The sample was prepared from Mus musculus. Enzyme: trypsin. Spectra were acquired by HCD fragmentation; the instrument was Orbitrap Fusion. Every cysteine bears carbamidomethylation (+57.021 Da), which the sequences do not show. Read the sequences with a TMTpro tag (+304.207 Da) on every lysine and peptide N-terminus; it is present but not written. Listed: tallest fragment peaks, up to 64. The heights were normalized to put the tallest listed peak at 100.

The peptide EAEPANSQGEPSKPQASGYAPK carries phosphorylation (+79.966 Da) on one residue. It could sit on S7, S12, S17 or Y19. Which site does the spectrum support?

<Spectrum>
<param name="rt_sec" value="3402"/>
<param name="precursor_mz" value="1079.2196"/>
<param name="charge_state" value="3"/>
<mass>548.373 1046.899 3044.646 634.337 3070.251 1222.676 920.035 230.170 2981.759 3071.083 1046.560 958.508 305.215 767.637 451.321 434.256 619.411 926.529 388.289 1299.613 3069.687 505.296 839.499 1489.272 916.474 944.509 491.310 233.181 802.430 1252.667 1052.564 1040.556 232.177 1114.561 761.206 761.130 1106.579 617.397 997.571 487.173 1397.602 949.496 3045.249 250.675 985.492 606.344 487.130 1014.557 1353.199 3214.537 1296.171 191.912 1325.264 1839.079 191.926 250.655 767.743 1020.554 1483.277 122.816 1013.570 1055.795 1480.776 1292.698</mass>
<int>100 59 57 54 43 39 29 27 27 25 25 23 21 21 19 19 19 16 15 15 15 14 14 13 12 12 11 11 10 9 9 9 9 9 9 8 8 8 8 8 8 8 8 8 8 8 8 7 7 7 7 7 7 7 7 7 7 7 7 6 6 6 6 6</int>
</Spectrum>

Answer: S7 (EAEPANS(+79.97)QGEPSKPQASGYAPK). S7 accounts for y12++ at 920.035, b10 at 1397.602 and y12 at 1839.079, which S12 cannot do. What is seen for y12++ at 920.035, y6 at 926.529 and y9 at 1222.676 fits S7 and does not fit S17. y12++ at 920.035, y6 at 926.529 and y9 at 1222.676 will fit S7 but will not fit Y19.

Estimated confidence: secure
Ions assigned:
cleaved tag: 305.215
b1: 434.256
y1: 451.321
b2: 505.296
y2: 548.373
a3: 606.344
internal PSK: 617.397
y3: 619.411
b3: 634.337
b5: 802.430
y5: 839.499
b6: 916.474
y12++: 920.035
y6: 926.529
b13-H3PO4++: 958.508
b7-H3PO4: 985.492
y7: 997.571
parent-H3PO4+++: 1046.560
parent-H3PO4+++ isotope: 1046.899
b16-H3PO4++: 1106.579
y9: 1222.676
y19-H3PO4++: 1252.667
b10-H3PO4: 1299.613
b10: 1397.602
y12: 1839.079